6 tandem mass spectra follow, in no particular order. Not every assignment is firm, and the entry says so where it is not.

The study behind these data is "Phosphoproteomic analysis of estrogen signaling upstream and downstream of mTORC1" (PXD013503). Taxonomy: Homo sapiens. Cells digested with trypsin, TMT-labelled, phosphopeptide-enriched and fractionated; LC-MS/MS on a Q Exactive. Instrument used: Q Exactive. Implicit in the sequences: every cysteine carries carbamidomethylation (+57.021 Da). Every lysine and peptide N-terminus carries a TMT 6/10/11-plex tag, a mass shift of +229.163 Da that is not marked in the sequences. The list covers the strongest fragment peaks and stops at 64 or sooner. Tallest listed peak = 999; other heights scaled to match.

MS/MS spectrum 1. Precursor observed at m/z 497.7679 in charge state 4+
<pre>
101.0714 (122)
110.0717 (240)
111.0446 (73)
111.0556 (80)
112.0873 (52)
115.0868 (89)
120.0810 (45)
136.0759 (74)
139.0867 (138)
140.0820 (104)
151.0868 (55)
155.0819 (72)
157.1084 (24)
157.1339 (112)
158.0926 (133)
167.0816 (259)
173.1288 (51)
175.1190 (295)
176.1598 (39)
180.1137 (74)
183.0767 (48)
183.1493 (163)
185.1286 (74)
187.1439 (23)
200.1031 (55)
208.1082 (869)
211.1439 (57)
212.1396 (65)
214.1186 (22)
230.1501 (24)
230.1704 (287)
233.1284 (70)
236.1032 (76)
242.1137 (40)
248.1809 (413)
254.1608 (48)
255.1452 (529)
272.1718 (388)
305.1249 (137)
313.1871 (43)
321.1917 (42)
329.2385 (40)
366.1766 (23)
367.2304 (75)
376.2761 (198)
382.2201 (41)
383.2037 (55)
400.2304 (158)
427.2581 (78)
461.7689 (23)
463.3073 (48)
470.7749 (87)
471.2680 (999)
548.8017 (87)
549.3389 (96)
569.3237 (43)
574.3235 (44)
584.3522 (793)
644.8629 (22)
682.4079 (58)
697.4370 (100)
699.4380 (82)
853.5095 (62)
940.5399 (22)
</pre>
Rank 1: RAELPGSSS(ph)PLLAQPR - moderate / RAELPGSS(ph)SPLLAQPR - very low / RAELPGS(ph)SSPLLAQPR - very low
Same sequence; the site is what is uncertain.
Assigned peaks for the leading candidate:
<pre>
101.0714 (122) <imm. Q>
110.0717 (240) <unassigned>
111.0446 (73) <unassigned>
111.0556 (80) <unassigned>
112.0873 (52) <imm. R-NH3>
115.0868 (89) <unassigned>
120.0810 (45) <unassigned>
136.0759 (74) <unassigned>
139.0867 (138) <unassigned>
140.0820 (104) <unassigned>
151.0868 (55) <unassigned>
155.0819 (72) <PG internal>
157.1084 (24) <y1-H2O>
157.1339 (112) <LA-CO internal>
158.0926 (133) <y1-NH3>
167.0816 (259) <unassigned>
173.1288 (51) <unassigned>
175.1190 (295) <y1>
176.1598 (39) <unassigned>
180.1137 (74) <unassigned>
183.0767 (48) <unassigned>
183.1493 (163) <LP-CO internal>
185.1286 (74) <LA internal>
187.1439 (23) <unassigned>
200.1031 (55) <AQ internal>
208.1082 (869) <unassigned>
211.1439 (57) <LP internal>
212.1396 (65) <unassigned>
214.1186 (22) <unassigned>
230.1501 (24) <unassigned>
230.1704 (287) <whole tag>
233.1284 (70) <unassigned>
236.1032 (76) <unassigned>
242.1137 (40) <PGS internal>
248.1809 (413) <unassigned>
254.1608 (48) <y2-H2O>
255.1452 (529) <y2-NH3>
272.1718 (388) <y2>
305.1249 (137) <unassigned>
313.1871 (43) <LAQ internal>
321.1917 (42) <unassigned>
329.2385 (40) <unassigned>
366.1766 (23) <unassigned>
367.2304 (75) <unassigned>
376.2761 (198) <unassigned>
382.2201 (41) <y3-H2O>
383.2037 (55) <y3-NH3>
400.2304 (158) <y3>
427.2581 (78) <b6²⁺>
461.7689 (23) <b7-H2O²⁺>
463.3073 (48) <unassigned>
470.7749 (87) <b7²⁺>
471.2680 (999) <y4>
548.8017 (87) <b9-H3PO4²⁺>
549.3389 (96) <unassigned>
569.3237 (43) <b3-NH3>
574.3235 (44) <unassigned>
584.3522 (793) <y5>
644.8629 (22) <unassigned>
682.4079 (58) <b4-NH3>
697.4370 (100) <y6>
699.4380 (82) <b4>
853.5095 (62) <b6>
940.5399 (22) <b7>
</pre>

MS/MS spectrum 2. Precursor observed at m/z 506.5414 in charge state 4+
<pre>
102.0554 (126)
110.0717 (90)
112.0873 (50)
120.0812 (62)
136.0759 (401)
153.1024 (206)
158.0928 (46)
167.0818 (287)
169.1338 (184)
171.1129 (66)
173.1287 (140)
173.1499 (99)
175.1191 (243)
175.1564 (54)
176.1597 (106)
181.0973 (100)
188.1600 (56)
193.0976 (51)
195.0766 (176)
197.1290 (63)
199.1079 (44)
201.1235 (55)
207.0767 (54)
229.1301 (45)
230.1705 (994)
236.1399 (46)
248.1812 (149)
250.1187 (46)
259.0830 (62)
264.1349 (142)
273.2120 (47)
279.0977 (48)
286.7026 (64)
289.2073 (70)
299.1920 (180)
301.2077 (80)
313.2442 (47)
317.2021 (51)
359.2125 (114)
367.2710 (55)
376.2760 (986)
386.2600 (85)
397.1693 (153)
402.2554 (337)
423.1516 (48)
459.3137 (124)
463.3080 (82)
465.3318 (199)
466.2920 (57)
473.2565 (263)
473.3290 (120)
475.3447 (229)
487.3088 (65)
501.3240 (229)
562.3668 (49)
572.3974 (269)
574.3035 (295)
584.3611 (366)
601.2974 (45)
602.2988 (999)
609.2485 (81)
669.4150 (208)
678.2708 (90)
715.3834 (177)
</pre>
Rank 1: ENELPTT(ph)PVKK - moderate / ENELPT(ph)TPVKK - very low
Same sequence; the site is what is uncertain.
Assigned peaks for the leading candidate:
<pre>
102.0554 (126) <imm. E>
110.0717 (90) <unassigned>
112.0873 (50) <unassigned>
120.0812 (62) <unassigned>
136.0759 (401) <unassigned>
153.1024 (206) <unassigned>
158.0928 (46) <unassigned>
167.0818 (287) <unassigned>
169.1338 (184) <unassigned>
171.1129 (66) <unassigned>
173.1287 (140) <unassigned>
173.1499 (99) <unassigned>
175.1191 (243) <unassigned>
175.1564 (54) <unassigned>
176.1597 (106) <unassigned>
181.0973 (100) <unassigned>
188.1600 (56) <unassigned>
193.0976 (51) <unassigned>
195.0766 (176) <unassigned>
197.1290 (63) <unassigned>
199.1079 (44) <unassigned>
201.1235 (55) <unassigned>
207.0767 (54) <unassigned>
229.1301 (45) <unassigned>
230.1705 (994) <whole tag>
236.1399 (46) <unassigned>
248.1812 (149) <unassigned>
250.1187 (46) <unassigned>
259.0830 (62) <unassigned>
264.1349 (142) <unassigned>
273.2120 (47) <unassigned>
279.0977 (48) <unassigned>
286.7026 (64) <unassigned>
289.2073 (70) <unassigned>
299.1920 (180) <unassigned>
301.2077 (80) <unassigned>
313.2442 (47) <unassigned>
317.2021 (51) <unassigned>
359.2125 (114) <b1>
367.2710 (55) <y2²⁺>
376.2760 (986) <y1>
386.2600 (85) <unassigned>
397.1693 (153) <unassigned>
402.2554 (337) <unassigned>
423.1516 (48) <unassigned>
459.3137 (124) <unassigned>
463.3080 (82) <unassigned>
465.3318 (199) <y4²⁺>
466.2920 (57) <unassigned>
473.2565 (263) <b2>
473.3290 (120) <unassigned>
475.3447 (229) <unassigned>
487.3088 (65) <unassigned>
501.3240 (229) <unassigned>
562.3668 (49) <unassigned>
572.3974 (269) <unassigned>
574.3035 (295) <a3>
584.3611 (366) <unassigned>
601.2974 (45) <unassigned>
602.2988 (999) <b3>
609.2485 (81) <unassigned>
669.4150 (208) <unassigned>
678.2708 (90) <unassigned>
715.3834 (177) <b4>
</pre>

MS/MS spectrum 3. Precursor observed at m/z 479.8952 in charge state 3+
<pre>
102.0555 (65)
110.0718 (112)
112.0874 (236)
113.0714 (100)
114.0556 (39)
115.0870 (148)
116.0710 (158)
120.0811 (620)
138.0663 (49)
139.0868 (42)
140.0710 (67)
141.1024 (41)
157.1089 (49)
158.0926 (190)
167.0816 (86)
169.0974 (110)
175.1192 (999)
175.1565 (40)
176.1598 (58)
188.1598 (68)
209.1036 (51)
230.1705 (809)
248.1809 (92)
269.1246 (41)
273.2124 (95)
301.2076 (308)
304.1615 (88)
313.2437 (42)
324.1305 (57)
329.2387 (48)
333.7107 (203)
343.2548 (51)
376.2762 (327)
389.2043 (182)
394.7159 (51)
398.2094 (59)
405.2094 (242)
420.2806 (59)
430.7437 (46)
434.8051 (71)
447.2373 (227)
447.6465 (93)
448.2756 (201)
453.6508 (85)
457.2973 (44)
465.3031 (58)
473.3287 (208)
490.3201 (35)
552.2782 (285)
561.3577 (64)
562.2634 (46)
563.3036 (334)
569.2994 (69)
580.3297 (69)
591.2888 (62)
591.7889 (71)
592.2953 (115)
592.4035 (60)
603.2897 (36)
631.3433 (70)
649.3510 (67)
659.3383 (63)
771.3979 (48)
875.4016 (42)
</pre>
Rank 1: AFDS(ph)RFTER - very high
Assigned peaks:
<pre>
102.0555 (65) <imm. E>
110.0718 (112) <unassigned>
112.0874 (236) <imm. R-NH3>
113.0714 (100) <unassigned>
114.0556 (39) <unassigned>
115.0870 (148) <unassigned>
116.0710 (158) <unassigned>
120.0811 (620) <imm. F>
138.0663 (49) <unassigned>
139.0868 (42) <unassigned>
140.0710 (67) <unassigned>
141.1024 (41) <unassigned>
157.1089 (49) <y1-H2O>
158.0926 (190) <y1-NH3>
167.0816 (86) <unassigned>
169.0974 (110) <unassigned>
175.1192 (999) <y1>
175.1565 (40) <unassigned>
176.1598 (58) <unassigned>
188.1598 (68) <unassigned>
209.1036 (51) <unassigned>
230.1705 (809) <whole tag>
248.1809 (92) <unassigned>
269.1246 (41) <unassigned>
273.2124 (95) <a1>
301.2076 (308) <b1>
304.1615 (88) <y2>
313.2437 (42) <unassigned>
324.1305 (57) <unassigned>
329.2387 (48) <unassigned>
333.7107 (203) <unassigned>
343.2548 (51) <unassigned>
376.2762 (327) <unassigned>
389.2043 (182) <y6-H3PO4²⁺>
394.7159 (51) <b5-H3PO4²⁺>
398.2094 (59) <unassigned>
405.2094 (242) <y3>
420.2806 (59) <a2>
430.7437 (46) <unassigned>
434.8051 (71) <unassigned>
447.2373 (227) <prec-H3PO4³⁺>
447.6465 (93) <unassigned>
448.2756 (201) <b2>
453.6508 (85) <unassigned>
457.2973 (44) <unassigned>
465.3031 (58) <unassigned>
473.3287 (208) <unassigned>
490.3201 (35) <unassigned>
552.2782 (285) <y4>
561.3577 (64) <unassigned>
562.2634 (46) <unassigned>
563.3036 (334) <b3>
569.2994 (69) <unassigned>
580.3297 (69) <unassigned>
591.2888 (62) <unassigned>
591.7889 (71) <unassigned>
592.2953 (115) <unassigned>
592.4035 (60) <unassigned>
603.2897 (36) <unassigned>
631.3433 (70) <unassigned>
649.3510 (67) <unassigned>
659.3383 (63) <unassigned>
771.3979 (48) <unassigned>
875.4016 (42) <unassigned>
</pre>

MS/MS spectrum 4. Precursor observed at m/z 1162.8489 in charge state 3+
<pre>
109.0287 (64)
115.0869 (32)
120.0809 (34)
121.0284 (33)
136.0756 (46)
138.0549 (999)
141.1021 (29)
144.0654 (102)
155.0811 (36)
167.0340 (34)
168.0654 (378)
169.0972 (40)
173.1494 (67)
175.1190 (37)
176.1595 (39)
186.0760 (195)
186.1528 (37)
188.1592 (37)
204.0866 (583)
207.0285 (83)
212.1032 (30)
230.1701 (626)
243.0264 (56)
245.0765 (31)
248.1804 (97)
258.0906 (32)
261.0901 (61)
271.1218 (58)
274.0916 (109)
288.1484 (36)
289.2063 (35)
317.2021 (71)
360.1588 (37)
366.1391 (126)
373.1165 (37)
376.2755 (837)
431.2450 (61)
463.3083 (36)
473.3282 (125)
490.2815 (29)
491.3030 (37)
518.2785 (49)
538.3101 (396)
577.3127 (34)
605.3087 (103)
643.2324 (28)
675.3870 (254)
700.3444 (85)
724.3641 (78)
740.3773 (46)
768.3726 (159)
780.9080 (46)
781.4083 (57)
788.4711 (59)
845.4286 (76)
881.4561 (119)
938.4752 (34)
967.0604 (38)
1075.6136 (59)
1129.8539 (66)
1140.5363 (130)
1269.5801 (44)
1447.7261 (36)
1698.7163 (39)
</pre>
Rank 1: SNSSYLGSDEMGS(ph)GDELPCDMRIPSDK at M+1 - very high
Assigned peaks:
<pre>
109.0287 (64) <unassigned>
115.0869 (32) <unassigned>
120.0809 (34) <unassigned>
121.0284 (33) <unassigned>
136.0756 (46) <imm. Y>
138.0549 (999) <unassigned>
141.1021 (29) <unassigned>
144.0654 (102) <unassigned>
155.0811 (36) <unassigned>
167.0340 (34) <unassigned>
168.0654 (378) <unassigned>
169.0972 (40) <unassigned>
173.1494 (67) <unassigned>
175.1190 (37) <unassigned>
176.1595 (39) <unassigned>
186.0760 (195) <unassigned>
186.1528 (37) <unassigned>
188.1592 (37) <unassigned>
204.0866 (583) <unassigned>
207.0285 (83) <unassigned>
212.1032 (30) <unassigned>
230.1701 (626) <whole tag>
243.0264 (56) <unassigned>
245.0765 (31) <unassigned>
248.1804 (97) <unassigned>
258.0906 (32) <unassigned>
261.0901 (61) <unassigned>
271.1218 (58) <unassigned>
274.0916 (109) <unassigned>
288.1484 (36) <unassigned>
289.2063 (35) <a1>
317.2021 (71) <b1>
360.1588 (37) <unassigned>
366.1391 (126) <unassigned>
373.1165 (37) <PCD internal>
376.2755 (837) <y1>
431.2450 (61) <b2>
463.3083 (36) <unassigned>
473.3282 (125) <unassigned>
490.2815 (29) <a3>
491.3030 (37) <y2>
518.2785 (49) <b3>
538.3101 (396) <y7²⁺>
577.3127 (34) <a4>
605.3087 (103) <b4>
643.2324 (28) <unassigned>
675.3870 (254) <y4>
700.3444 (85) <unassigned>
724.3641 (78) <y10²⁺>
740.3773 (46) <a5>
768.3726 (159) <b5>
780.9080 (46) <y11²⁺>
781.4083 (57) <y11²⁺ 13C>
788.4711 (59) <y5>
845.4286 (76) <y12²⁺>
881.4561 (119) <b6>
938.4752 (34) <b7>
967.0604 (38) <unassigned>
1075.6136 (59) <y7>
1129.8539 (66) <prec-H3PO4³⁺>
1140.5363 (130) <b9>
1269.5801 (44) <b10>
1447.7261 (36) <y10>
1698.7163 (39) <b15-H3PO4>
</pre>

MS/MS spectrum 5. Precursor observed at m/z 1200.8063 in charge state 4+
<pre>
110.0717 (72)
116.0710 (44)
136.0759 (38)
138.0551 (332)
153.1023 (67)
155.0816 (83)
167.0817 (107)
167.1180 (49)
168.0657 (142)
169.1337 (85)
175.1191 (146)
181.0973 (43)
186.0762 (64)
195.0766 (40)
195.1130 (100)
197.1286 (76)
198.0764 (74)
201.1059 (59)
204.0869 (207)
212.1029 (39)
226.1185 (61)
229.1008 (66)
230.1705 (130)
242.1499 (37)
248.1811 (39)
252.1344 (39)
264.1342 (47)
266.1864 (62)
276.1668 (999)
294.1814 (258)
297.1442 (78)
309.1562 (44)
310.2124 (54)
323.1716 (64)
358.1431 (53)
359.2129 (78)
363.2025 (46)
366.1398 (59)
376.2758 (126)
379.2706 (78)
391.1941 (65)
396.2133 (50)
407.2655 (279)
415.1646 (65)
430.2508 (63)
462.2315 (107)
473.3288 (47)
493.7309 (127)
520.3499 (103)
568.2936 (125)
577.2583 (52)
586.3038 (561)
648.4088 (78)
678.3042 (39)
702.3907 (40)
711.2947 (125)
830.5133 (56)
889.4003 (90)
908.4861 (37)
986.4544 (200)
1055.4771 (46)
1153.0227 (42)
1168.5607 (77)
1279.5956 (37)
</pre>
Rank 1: not identified

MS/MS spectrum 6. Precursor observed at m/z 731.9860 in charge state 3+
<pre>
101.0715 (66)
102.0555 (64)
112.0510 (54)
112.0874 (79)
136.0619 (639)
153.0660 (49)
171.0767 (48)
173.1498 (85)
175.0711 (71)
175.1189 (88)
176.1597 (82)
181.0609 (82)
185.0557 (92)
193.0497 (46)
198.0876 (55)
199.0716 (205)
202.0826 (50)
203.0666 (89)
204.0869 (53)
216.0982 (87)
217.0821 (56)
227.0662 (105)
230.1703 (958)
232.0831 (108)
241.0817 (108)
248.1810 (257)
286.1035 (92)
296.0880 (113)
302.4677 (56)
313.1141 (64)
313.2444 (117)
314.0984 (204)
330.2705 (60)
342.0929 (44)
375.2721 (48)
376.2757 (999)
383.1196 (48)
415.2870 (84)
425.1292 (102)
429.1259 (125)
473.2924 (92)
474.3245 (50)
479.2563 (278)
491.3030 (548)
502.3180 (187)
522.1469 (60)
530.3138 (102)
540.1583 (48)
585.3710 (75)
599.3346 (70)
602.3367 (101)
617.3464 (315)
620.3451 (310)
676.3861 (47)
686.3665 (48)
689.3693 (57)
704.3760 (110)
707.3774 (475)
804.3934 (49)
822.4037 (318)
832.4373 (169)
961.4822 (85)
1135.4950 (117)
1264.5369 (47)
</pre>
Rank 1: no confident match